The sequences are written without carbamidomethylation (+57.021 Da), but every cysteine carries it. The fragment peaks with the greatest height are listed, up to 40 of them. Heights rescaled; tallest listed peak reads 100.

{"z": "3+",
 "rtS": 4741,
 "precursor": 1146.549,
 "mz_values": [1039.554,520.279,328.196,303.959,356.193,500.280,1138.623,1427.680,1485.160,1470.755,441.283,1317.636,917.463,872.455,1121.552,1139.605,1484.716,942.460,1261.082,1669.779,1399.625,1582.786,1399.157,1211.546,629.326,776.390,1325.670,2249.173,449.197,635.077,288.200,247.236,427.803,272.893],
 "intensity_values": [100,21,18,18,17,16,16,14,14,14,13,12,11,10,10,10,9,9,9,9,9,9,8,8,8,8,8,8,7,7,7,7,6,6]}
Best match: not identified
Measured neutral mass: 3436.625 Da

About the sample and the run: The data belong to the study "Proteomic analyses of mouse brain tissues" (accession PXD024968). The sample comes from Mus musculus. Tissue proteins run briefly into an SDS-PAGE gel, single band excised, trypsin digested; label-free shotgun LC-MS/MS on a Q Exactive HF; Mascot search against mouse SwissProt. Protein digestion was performed with trypsin. Instrument and fragmentation method: Q Exactive HF, HCD.